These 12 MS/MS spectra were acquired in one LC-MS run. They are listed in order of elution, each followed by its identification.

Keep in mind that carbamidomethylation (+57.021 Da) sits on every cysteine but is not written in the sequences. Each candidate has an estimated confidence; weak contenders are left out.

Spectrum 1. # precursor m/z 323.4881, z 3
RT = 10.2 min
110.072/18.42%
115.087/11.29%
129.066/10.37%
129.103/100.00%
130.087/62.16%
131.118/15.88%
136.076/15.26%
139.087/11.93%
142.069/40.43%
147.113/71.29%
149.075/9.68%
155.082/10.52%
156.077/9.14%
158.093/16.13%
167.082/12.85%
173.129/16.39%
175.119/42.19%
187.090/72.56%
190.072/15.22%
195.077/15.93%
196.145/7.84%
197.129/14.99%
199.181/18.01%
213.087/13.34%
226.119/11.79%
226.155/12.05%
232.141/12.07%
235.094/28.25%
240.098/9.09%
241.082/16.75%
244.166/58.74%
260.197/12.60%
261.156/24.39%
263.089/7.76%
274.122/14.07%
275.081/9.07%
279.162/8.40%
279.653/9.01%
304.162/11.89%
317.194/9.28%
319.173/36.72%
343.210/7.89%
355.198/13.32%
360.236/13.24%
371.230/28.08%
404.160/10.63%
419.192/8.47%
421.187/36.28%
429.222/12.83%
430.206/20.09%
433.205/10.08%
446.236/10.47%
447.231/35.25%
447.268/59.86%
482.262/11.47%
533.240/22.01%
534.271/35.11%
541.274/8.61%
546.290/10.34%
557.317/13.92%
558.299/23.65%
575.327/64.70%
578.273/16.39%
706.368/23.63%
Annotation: 147.11 = y1+ +K, 360.24 = y3+ +GR, 447.27 = y4+ +S, 575.33 = y5+ +Q, 706.37 = y6+ +M, 263.09 = b2+ +MM, 129.10 = y1-H2O+, 130.09 = y1-NH3+, 343.21 = y3-NH3+, 557.32 = y5-H2O+, 558.30 = y5-NH3+, 279.16 = y5-H2O++, 279.65 = y5-NH3++, 235.09 = a2+, 404.16 = MQSG internal, 429.22 = QSGR internal
Possible sequences:
1. MMMQSGRK - 99%
PTMs: none
Formula: C37H69N13O11S3
Precursor mass error: +2.4 ppm
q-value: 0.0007

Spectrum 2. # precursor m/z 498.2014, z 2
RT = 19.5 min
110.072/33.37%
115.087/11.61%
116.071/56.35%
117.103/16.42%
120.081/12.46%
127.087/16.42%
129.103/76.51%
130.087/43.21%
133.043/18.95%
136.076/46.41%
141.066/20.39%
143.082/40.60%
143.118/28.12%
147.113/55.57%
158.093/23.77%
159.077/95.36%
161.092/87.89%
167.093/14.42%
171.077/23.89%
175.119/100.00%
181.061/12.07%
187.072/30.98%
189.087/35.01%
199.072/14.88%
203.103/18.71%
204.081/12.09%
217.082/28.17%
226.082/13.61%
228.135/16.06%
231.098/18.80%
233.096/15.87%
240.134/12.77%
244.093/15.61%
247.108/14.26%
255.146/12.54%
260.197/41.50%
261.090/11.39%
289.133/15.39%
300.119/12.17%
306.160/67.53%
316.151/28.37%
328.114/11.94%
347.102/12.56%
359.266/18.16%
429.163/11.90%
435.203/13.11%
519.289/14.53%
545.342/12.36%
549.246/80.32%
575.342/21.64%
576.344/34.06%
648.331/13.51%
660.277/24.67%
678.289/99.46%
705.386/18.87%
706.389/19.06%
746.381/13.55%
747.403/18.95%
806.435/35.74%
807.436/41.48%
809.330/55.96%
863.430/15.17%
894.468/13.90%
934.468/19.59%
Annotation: 175.12 = y1+ +R, 306.16 = y2+ +M, 435.20 = y3+ +E, 549.25 = y4+ +N, 678.29 = y5+ +E, 809.33 = y6+ +M, 187.07 = b2+ +DA, 158.09 = y1-NH3+, 289.13 = y2-NH3+, 660.28 = y5-H2O+, 159.08 = a2+
Possible sequences:
1. DAMENEMR - 99%
PTMs: none
Formula: C37H62N12O16S2
Precursor mass error: +3.4 ppm
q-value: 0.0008
From protein: MICOS complex subunit Mic60 (Immt, Q8CAQ8)
Protein positions: 472-479

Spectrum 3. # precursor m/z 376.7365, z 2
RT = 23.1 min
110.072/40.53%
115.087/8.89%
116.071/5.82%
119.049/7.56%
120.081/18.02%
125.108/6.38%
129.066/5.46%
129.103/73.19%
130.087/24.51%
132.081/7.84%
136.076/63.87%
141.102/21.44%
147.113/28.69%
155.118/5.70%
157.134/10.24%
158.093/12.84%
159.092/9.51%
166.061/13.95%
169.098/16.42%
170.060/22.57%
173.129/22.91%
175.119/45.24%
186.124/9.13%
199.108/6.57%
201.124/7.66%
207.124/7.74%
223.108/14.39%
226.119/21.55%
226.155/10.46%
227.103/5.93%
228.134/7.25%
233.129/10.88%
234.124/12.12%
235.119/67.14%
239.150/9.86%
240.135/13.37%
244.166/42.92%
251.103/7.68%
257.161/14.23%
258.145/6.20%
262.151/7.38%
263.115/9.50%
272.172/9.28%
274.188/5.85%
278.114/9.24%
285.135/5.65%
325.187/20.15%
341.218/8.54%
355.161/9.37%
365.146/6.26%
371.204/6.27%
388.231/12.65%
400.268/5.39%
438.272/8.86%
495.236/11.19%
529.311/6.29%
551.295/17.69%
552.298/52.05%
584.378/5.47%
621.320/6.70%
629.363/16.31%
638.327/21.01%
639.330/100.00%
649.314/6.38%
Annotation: 147.11 = y1+ +K, 244.17 = y2+ +P, 584.38 = y5+ +QVI, 341.22 = y6++ +P, 169.10 = b2+ +AP, 129.10 = y1-H2O+, 130.09 = y1-NH3+, 226.16 = y2-H2O+, 141.10 = a2+
Possible sequences:
1. APQVIPK - 90%
PTMs: none
Formula: C35H61N9O9
Precursor mass error: -1.0 ppm
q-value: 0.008
From protein: Radial spoke head protein 4 homolog A (Rsph4a, Q8BYM7)
Protein positions: 412-418

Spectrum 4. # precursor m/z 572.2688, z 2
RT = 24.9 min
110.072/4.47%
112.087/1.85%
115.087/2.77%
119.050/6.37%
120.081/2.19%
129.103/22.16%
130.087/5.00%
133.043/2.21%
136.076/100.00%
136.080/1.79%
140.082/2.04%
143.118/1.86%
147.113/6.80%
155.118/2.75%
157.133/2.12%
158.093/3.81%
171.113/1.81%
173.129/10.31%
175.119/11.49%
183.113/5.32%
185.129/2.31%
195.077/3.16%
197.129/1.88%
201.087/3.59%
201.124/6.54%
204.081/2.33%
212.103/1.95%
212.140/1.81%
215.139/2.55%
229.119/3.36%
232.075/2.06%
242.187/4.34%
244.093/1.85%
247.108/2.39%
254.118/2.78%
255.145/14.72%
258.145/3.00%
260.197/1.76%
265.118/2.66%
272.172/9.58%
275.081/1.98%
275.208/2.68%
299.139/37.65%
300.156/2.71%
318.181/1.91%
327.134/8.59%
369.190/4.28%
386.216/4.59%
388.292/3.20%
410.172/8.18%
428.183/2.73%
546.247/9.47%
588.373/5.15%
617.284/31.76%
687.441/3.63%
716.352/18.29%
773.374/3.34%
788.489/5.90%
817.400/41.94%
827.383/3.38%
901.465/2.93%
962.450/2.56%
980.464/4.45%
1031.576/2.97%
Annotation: 175.12 = y1+ +R, 272.17 = y2+ +P, 386.22 = y3+ +N, 546.25 = y4+ +C, 617.28 = y5+ +A, 716.35 = y6+ +V, 817.40 = y7+ +T, 980.46 = y8+ +Y, 327.13 = b2+ +YY, 428.18 = b3+ +T, 158.09 = y1-NH3+, 255.15 = y2-NH3+, 369.19 = y3-NH3+, 962.45 = y8-H2O+, 410.17 = b3-H2O+, 299.14 = a2+, 143.12 = VA-CO internal, 171.11 = VA internal, 173.13 = TV-CO internal, 183.11 = TV-H2O internal, 201.12 = TV internal, 204.08 = AC-CO internal, 212.10 = NP internal, 232.08 = AC internal, 247.11 = YT-H2O internal, 265.12 = YT internal, 275.08 = CN internal, 112.09 = imm. R-NH3, 133.04 = imm. C(cam), 136.08 = imm. Y
Possible sequences:
1. YYTVACNPR - 99%
PTMs: only the fixed ones
Formula: C50H74N14O15S
Precursor mass error: +4.5 ppm
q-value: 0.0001

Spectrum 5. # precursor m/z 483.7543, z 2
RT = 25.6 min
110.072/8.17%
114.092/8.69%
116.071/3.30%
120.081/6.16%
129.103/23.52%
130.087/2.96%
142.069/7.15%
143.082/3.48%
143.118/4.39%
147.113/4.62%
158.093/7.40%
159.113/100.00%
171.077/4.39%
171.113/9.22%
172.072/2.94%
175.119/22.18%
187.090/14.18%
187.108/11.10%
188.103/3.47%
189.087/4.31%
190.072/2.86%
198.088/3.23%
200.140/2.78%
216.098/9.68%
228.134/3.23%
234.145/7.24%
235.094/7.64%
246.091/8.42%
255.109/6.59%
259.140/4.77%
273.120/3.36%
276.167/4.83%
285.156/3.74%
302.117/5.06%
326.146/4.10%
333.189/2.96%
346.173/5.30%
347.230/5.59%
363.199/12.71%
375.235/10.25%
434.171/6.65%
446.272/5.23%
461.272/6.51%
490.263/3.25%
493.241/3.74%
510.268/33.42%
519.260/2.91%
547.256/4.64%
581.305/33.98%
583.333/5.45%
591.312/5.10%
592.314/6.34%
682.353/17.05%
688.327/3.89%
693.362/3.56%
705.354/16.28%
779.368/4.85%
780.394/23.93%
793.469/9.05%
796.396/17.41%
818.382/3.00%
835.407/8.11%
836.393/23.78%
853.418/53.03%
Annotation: 175.12 = y1+ +R, 276.17 = y2+ +T, 363.20 = y3+ +S, 510.27 = y4+ +F, 581.31 = y5+ +A, 682.35 = y6+ +T, 796.40 = y7+ +N, 853.42 = y8+ +G, 171.11 = b2+ +IG, 285.16 = b3+ +N, 158.09 = y1-NH3+, 259.14 = y2-NH3+, 346.17 = y3-NH3+, 493.24 = y4-NH3+, 779.37 = y7-NH3+, 835.41 = y8-H2O+, 836.39 = y8-NH3+, 143.12 = a2+, 171.08 = ST-H2O internal, 172.07 = GN internal, 188.10 = NT-CO internal, 189.09 = ST internal, 198.09 = NT-H2O internal, 216.10 = NT internal, 255.11 = GNT-H2O internal, 273.12 = GNT internal, 120.08 = imm. F
Possible sequences:
1. IGNTAFSTR - 99%
PTMs: none
Formula: C41H67N13O14
Precursor mass error: +1.0 ppm
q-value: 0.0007
From protein: Peptide-N(4)-(N-acetyl-beta-glucosaminyl)asparagine amidase (Ngly1, Q9JI78)
Protein positions: 56-64

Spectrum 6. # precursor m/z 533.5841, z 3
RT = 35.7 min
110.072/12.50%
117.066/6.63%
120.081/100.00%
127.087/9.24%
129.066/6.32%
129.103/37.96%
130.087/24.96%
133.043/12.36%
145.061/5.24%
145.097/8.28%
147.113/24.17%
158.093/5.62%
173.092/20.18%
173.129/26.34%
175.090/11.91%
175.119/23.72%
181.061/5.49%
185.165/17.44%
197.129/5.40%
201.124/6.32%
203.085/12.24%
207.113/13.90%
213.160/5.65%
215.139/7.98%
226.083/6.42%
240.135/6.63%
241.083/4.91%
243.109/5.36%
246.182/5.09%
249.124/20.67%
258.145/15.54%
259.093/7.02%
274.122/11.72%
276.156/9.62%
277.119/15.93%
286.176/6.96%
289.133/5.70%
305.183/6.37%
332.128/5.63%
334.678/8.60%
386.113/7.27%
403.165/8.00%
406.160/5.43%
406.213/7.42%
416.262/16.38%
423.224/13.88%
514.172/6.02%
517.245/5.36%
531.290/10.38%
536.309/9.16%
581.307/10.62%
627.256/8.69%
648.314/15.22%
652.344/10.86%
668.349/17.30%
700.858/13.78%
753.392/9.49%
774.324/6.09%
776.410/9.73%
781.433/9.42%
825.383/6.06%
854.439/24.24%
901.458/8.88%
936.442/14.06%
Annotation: 147.11 = y1+ +K, 246.18 = y2+ +V, 406.21 = y3+ +C, 648.31 = y5+ +NQ, 776.41 = y6+ +K, 936.44 = y7+ +C, 145.06 = b2+ +GS, 129.10 = y1-H2O+, 130.09 = y1-NH3+, 517.25 = y4-NH3+, 274.12 = b3-H2O+, 403.17 = b4-H2O+, 117.07 = a2+, 406.16 = FEE internal, 120.08 = imm. F, 133.04 = imm. C(cam)
Possible sequences:
1. GSFEELCKNQCVK - 99%
PTMs: only the fixed ones
Formula: C66H107N19O23S2
Precursor mass error: +4.8 ppm
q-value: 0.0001
From protein: Long-chain-fatty-acid--CoA ligase 5 (Acsl5, Q8JZR0)
Protein positions: 604-616

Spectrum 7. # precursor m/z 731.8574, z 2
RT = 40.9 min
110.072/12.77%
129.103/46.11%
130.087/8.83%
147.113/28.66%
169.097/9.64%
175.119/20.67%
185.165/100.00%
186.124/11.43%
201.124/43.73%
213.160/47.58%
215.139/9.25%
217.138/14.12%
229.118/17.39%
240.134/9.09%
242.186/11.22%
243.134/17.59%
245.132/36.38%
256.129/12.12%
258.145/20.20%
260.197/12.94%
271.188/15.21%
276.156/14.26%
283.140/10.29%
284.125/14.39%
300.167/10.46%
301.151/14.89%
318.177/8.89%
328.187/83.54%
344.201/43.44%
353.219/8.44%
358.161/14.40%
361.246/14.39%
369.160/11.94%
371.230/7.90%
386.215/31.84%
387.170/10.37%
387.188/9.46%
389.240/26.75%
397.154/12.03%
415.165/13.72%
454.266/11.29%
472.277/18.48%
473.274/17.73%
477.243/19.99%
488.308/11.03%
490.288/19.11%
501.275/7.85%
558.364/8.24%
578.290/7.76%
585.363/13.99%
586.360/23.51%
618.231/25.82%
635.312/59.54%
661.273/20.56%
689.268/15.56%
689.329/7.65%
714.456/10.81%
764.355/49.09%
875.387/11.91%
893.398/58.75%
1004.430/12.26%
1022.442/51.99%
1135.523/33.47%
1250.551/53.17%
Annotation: 175.12 = y1+ +R, 477.24 = y4+ +SQS, 578.29 = y5+ +T, 635.31 = y6+ +G, 764.36 = y7+ +E, 893.40 = y8+ +E, 1022.44 = y9+ +E, 1135.52 = y10+ +L, 1250.55 = y11+ +D, 213.16 = b2+ +LV, 328.19 = b3+ +D, 875.39 = y8-H2O+, 1004.43 = y9-H2O+, 185.17 = a2+, 201.12 = DL-CO internal, 215.14 = LE-CO internal, 229.12 = DL internal, 243.13 = LE internal, 358.16 = DLE internal
Possible sequences:
1. LVDLEEEGTSQSR - 99%
PTMs: none
Formula: C59H99N17O26
Precursor mass error: +3.8 ppm
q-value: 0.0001
From protein: Synaptopodin (Synpo, Q8CC35)
Protein positions: 52-64

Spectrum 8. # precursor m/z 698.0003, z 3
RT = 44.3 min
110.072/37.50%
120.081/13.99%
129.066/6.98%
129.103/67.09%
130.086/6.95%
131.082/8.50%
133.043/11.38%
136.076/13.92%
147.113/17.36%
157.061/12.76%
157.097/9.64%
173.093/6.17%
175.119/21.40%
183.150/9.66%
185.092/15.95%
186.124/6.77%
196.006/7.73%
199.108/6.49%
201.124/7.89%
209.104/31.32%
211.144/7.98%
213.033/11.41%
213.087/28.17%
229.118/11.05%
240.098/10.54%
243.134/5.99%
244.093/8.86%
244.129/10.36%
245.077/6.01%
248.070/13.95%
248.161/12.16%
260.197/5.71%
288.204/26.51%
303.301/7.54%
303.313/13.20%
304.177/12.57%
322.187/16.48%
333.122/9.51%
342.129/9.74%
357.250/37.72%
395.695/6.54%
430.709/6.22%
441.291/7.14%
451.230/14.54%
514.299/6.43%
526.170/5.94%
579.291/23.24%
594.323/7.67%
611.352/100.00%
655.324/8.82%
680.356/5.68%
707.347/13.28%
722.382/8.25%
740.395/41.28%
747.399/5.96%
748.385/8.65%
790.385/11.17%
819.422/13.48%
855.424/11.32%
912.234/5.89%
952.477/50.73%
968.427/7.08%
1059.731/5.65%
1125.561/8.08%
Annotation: 175.12 = y1+ +R, 288.20 = y2+ +L, 514.30 = y4+ +PE, 611.35 = y5+ +P, 740.40 = y6+ +E, 855.42 = y7+ +D, 952.48 = y8+ +P, 209.10 = b2+ +HA, 322.19 = b3+ +L, 451.23 = b4+ +E, 579.29 = b5+ +Q, 707.35 = b6+ +Q, 968.43 = b8+ +TC, 594.32 = y5-NH3+, 722.38 = y6-H2O+, 304.18 = b3-H2O+, 790.39 = b7-H2O+, 395.70 = b7-H2O++, 173.09 = AT internal, 185.09 = PD-CO internal, 199.11 = TP internal, 213.09 = PD internal, 243.13 = LE internal, 245.08 = DE internal, 333.12 = TCA internal, 342.13 = PDE internal, 110.07 = imm. H, 133.04 = imm. C(cam)
Possible sequences:
1. HALEQQTCATPDEPPELR - 99%
PTMs: only the fixed ones
Formula: C87H138N26O32S
Precursor mass error: +4.8 ppm
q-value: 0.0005
From protein: Pericentrin (Pcnt, P48725)
Protein positions: 1628-1645

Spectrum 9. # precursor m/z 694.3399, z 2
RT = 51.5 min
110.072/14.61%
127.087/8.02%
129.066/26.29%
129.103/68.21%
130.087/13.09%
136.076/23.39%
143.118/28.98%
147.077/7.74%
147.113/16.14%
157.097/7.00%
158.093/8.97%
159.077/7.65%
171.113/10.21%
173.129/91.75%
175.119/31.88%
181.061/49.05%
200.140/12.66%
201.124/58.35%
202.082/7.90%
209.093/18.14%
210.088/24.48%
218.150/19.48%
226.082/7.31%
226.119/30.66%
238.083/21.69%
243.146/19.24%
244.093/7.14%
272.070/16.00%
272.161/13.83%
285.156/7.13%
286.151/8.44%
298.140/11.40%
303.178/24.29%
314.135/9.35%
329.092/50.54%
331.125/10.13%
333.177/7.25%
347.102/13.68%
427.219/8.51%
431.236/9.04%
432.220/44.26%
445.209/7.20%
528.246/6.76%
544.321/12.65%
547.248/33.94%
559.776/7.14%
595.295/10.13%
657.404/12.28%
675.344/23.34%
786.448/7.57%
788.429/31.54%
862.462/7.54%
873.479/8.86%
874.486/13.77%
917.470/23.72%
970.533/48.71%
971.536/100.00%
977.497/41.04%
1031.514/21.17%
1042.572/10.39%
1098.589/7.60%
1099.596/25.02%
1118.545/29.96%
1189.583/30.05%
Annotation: 175.12 = y1+ +R, 303.18 = y2+ +Q, 431.24 = y3+ +Q, 544.32 = y4+ +L, 657.40 = y5+ +L, 786.45 = y6+ +E, 873.48 = y7+ +S, 970.53 = y8+ +P, 1098.59 = y10+ +GA, 347.10 = b3+ +ECG, 158.09 = y1-NH3+, 286.15 = y2-NH3+, 272.07 = b2-H2O+, 329.09 = b3-H2O+
Possible sequences:
1. ECGAPSELLQQR - 99%
PTMs: only the fixed ones
Formula: C56H94N18O21S
Precursor mass error: +6.5 ppm
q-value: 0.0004
From protein: Multidrug resistance-associated protein 1 (Abcc1, O35379)
Protein positions: 1504-1515

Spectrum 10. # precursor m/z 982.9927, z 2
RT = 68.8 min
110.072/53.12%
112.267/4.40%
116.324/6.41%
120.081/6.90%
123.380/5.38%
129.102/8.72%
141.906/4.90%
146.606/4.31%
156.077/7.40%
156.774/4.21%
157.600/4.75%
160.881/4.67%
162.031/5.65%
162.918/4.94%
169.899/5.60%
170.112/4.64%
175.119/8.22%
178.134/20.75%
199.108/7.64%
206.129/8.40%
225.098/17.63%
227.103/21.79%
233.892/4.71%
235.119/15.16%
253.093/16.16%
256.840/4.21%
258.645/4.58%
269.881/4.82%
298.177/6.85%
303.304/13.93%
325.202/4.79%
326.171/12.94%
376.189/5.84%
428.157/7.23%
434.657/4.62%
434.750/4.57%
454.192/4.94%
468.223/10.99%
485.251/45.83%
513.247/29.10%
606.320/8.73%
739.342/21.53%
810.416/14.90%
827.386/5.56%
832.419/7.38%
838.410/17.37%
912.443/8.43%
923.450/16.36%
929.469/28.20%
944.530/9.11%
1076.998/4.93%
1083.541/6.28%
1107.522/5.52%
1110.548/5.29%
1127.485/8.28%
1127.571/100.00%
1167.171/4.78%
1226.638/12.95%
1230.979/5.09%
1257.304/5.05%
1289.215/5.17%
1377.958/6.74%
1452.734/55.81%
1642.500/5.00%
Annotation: 175.12 = y1+ +R, 606.32 = y6+, 832.42 = y8+ +PE, 929.47 = y9+ +P, 1127.57 = y11+ +PT, 1226.64 = y12+ +V, 1452.73 = y14+ +PE, 376.19 = b3+ +LFD, 513.25 = b4+ +H, 739.34 = b6+ +PE, 838.41 = b7+ +V, 912.44 = y9-NH3+, 1110.55 = y11-NH3+, 485.25 = a4+, 810.42 = a7+, 199.11 = PT internal, 225.10 = DH-CO internal, 227.10 = PE internal, 235.12 = HP internal, 253.09 = DH internal, 298.18 = VPT internal, 326.17 = PEV internal, 110.07 = imm. H, 120.08 = imm. F
Possible sequences:
1. LFDHPEVPTPPESASVSR - 90%
PTMs: none
Formula: C87H133N23O29
Precursor mass error: +3.5 ppm
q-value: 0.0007
From protein: Fatty acid synthase (Fasn, P19096)
Protein positions: 968-985

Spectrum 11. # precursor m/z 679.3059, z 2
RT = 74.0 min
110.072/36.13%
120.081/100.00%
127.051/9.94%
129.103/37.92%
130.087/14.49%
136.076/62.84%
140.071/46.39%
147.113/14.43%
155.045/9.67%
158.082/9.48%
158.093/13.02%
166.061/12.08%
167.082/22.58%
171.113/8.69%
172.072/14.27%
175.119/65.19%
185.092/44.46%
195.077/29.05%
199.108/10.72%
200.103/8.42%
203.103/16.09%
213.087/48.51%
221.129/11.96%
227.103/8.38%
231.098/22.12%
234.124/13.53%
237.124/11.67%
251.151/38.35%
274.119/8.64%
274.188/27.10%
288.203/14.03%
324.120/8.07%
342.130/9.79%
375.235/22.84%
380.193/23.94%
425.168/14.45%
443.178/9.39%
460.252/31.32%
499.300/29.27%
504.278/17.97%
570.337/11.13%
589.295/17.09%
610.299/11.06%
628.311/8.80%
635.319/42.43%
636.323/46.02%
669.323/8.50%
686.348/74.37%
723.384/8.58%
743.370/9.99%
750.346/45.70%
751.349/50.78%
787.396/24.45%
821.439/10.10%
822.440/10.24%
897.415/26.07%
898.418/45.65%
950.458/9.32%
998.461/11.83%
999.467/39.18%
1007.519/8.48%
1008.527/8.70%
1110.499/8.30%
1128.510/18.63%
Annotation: 175.12 = y1+ +R, 288.20 = y2+ +L, 375.24 = y3+ +S, 504.28 = y4+ +E, 635.32 = y5+ +M, 750.35 = y6+ +D, 897.42 = y7+ +F, 998.46 = y8+ +T, 231.10 = b2+ +ET, 158.09 = y1-NH3+, 213.09 = b2-H2O+, 342.13 = b3-H2O+, 443.18 = b4-H2O+, 203.10 = a2+, 120.08 = imm. F
Possible sequences:
1. ETETFDMESLR - 99%
PTMs: none
Formula: C56H88N14O23S
Precursor mass error: +7.7 ppm
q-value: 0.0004
From protein: Serine/threonine-protein kinase TAO3 (Taok3, Q8BYC6)
Protein positions: 871-881

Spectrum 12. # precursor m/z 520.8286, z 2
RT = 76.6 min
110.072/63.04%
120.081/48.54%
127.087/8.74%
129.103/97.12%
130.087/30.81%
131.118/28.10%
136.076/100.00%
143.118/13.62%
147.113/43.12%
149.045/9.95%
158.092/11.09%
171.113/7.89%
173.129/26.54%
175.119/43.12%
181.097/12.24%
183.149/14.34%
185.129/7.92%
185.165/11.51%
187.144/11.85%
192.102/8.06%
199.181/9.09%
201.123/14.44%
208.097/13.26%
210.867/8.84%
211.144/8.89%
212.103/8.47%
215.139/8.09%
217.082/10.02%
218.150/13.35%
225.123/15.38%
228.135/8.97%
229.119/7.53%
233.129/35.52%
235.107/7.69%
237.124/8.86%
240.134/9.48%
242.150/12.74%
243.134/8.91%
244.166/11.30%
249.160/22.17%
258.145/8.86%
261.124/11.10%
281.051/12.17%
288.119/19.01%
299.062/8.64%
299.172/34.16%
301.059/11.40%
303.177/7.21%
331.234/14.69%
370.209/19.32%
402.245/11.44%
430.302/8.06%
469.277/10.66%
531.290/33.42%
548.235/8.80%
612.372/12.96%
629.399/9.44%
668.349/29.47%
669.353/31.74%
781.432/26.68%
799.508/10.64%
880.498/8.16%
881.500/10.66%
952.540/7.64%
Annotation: 147.11 = y1+ +K, 218.15 = y2+ +A, 331.23 = y3+ +L, 430.30 = y4+ +V, 629.40 = y6+ +QA, 799.51 = y8+ +GL, 242.15 = b2+ +LQ, 299.17 = b3+ +G, 129.10 = y1-H2O+, 130.09 = y1-NH3+, 201.12 = y2-NH3+, 612.37 = y6-NH3+, 225.12 = b2-NH3+
Possible sequences:
1. LQGLQAVLAK - 99%
PTMs: none
Formula: C47H85N13O13
Precursor mass error: +3.5 ppm
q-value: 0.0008
From protein: UPF0728 protein C10orf53 homolog (Q3KNL4)
Protein positions: 28-37

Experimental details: Sampled organism(s): Mus musculus. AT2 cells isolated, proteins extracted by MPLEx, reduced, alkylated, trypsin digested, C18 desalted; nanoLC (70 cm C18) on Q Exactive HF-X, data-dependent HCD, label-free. Digestion of the proteins employed trypsin. Fragmentation was done with HCD.